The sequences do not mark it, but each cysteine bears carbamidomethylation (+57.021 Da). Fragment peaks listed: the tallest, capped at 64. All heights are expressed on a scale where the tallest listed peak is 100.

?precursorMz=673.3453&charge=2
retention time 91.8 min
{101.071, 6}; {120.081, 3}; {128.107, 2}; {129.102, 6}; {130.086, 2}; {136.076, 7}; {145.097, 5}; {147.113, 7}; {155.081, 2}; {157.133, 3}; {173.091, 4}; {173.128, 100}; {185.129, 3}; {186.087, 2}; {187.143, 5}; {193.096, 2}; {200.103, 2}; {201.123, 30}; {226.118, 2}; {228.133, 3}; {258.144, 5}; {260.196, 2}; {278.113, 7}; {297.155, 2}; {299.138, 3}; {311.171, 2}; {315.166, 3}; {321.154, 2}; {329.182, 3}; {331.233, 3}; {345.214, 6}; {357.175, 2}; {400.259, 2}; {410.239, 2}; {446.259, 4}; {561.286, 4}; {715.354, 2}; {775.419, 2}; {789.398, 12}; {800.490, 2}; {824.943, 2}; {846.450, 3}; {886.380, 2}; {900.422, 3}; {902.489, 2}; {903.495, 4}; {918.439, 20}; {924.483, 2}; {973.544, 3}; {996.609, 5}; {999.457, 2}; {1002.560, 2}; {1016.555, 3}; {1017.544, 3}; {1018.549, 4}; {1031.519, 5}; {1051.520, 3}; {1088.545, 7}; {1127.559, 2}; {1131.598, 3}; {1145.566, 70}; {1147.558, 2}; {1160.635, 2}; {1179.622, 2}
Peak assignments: y1-H2O = 129.102; y1-NH3 = 130.086; y1 = 147.113; internal AI-CO = 157.133; a2 = 173.128; internal AI = 185.129; b2 = 201.123; internal GGL = 228.133; b3 = 258.144; y2 = 260.196; b4-H2O = 297.155; b4 = 315.166; y3 = 331.233; internal GGLE = 357.175; b5-H2O = 410.239; y4 = 446.259; y5 = 561.286; y7 = 789.398; b9 = 900.422; y8 = 918.439; y9 = 1031.519; y10 = 1088.545; y11-H2O = 1127.559; y11 = 1145.566
Ranked matches:
  TVGGLEDLDDAIK (confidence 99%)
Modifications: none | Formula: C57H96N14O23 | Calculated mass: 1344.6773 Da | Mass error: -0.9 ppm | Matched intensity: 71%

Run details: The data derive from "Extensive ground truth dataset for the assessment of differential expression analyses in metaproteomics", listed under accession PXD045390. Proteins were digested with trypsin. Fragment spectra were generated by HCD and measured on Orbitrap Exploris 480.